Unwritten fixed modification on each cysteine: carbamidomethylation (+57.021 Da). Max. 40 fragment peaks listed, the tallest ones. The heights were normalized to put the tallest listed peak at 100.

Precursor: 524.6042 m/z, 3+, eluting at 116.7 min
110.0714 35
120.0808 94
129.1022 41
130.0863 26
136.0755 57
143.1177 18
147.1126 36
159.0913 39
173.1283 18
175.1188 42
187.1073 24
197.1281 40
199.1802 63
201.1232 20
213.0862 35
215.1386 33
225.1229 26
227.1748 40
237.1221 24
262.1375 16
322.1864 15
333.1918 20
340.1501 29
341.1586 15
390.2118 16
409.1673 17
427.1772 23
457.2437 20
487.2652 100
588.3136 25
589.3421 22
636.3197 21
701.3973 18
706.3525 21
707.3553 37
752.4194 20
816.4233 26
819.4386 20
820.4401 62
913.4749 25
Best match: ELDSITPDITPGWK, probability 0.99
Modified residues: none
Chemical formula: C71H110N16O24
Share of listed intensity explained: 41%
Bonds covered: 8 of 13
From protein: MICOS complex subunit Mic60 (Immt, Q8CAQ8)
Position in protein: 371-384
Protein's organism: Mus musculus
Neutral mass: 1570.791 Da
Stretches of unproven order: E1-T6
Fragment ions: [(129.10, "y1-18"), (130.09, "y1-17"), (147.11, "y1"), (159.09, "imm W"), (215.14, "a2"), (225.12, "b2-18"), (333.19, "y2"), (340.15, "b3-18"), (341.16, "internal PGW"), (390.21, "y3"), (427.18, "b4-18"), (457.24, "y8^2"), (487.27, "y4"), (588.31, "y5"), (701.40, "y6"), (816.42, "y7"), (913.47, "y8")]

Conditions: Sample from Mus musculus. Recorded for this sample: genotype: wild type. Enzyme: trypsin. Spectra from Q Exactive Plus, fragmentation method HCD.